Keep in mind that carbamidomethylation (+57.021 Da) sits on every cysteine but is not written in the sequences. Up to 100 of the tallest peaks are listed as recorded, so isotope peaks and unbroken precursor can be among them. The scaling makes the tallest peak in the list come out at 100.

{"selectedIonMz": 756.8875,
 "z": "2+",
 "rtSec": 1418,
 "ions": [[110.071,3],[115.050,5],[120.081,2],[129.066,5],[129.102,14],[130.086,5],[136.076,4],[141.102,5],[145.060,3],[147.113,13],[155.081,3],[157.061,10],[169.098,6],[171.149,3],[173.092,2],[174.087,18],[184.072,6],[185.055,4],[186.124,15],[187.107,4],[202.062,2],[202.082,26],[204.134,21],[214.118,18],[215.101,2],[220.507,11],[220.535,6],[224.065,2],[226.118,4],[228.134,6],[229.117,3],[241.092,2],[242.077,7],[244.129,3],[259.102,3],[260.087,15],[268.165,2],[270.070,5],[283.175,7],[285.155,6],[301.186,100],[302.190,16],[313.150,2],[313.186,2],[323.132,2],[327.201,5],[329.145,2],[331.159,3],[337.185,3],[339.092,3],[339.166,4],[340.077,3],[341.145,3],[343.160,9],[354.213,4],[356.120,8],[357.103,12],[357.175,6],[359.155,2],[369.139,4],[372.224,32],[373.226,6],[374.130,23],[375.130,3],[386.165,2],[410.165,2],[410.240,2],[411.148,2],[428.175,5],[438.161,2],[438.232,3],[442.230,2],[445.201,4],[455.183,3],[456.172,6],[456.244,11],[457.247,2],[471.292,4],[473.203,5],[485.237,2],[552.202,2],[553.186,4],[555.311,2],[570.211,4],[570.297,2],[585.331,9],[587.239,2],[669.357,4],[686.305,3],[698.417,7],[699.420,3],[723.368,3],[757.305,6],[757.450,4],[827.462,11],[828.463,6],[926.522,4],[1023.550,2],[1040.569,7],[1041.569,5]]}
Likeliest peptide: NSGDVNVEINVAPGK (99%)
Modifications: none; Theoretical neutral mass: 1511.7580 Da; Error: +1.6 ppm; Bonds covered: 13 of 14; Protein match: Keratin, type I cytoskeletal 9 (KRT9, P35527); Protein's organism: Homo sapiens; Neutral mass: 1511.760 Da; Specificity: one end was not made by the enzyme
Assignments:
* 129.102 = y1-H2O
* 130.086 = y1-NH3
* 141.102 = internal AP-CO
* 145.060 = internal SG
* 147.113 = y1
* 155.081 = internal PG
* 169.098 = internal AP
* 174.087 = a2
* 184.072 = b2-H2O
* 185.055 = b2-NH3
* 186.124 = y2-H2O
* 187.107 = y2-NH3
* 202.082 = b2
* 204.134 = y2
* 214.118 = internal VN
* 215.101 = internal DV
* 226.118 = internal APG
* 228.134 = internal IN
* 229.117 = internal VE
* 241.092 = b3-H2O
* 242.077 = b3-NH3
* 259.102 = b3
* 260.087 = internal SGD
* 268.165 = internal VAP
* 283.175 = y3-H2O
* 285.155 = internal NVA
* 301.186 = y3
* 302.190 = y3 iso1
* 313.186 = internal VNV
* 327.201 = internal INV
* 329.145 = internal DVN
* 339.166 = internal EIN-H2O
* 343.160 = internal NVE
* 354.213 = y4-H2O
* 356.120 = b4-H2O
* 357.103 = b4-NH3
* 357.175 = internal EIN
* 359.155 = internal SGDV
* 372.224 = y4
* 373.226 = y4 iso1
* 374.130 = b4
* 375.130 = b4 iso1
* 386.165 = internal GDVN
* 442.230 = internal VNVE
* 445.201 = a5
* 455.183 = b5-H2O
* 456.172 = b5-NH3
* 456.244 = internal NVEI
* 457.247 = internal NVEI iso1
* 471.292 = y5
* 473.203 = b5
* 570.211 = b6-NH3
* 585.331 = y6
* 587.239 = b6
* 686.305 = b7
* 698.417 = y7
* 699.420 = y7 iso1
* 827.462 = y8
* 828.463 = y8 iso1
* 926.522 = y9
* 1023.550 = y10-NH3
* 1040.569 = y10
* 1041.569 = y10 iso1

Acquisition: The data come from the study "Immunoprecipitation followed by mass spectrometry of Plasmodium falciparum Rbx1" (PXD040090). This sample is of Plasmodium falciparum 3D7 origin. Enzymatic digestion was performed using trypsin. Run on Q Exactive HF, fragmented with HCD.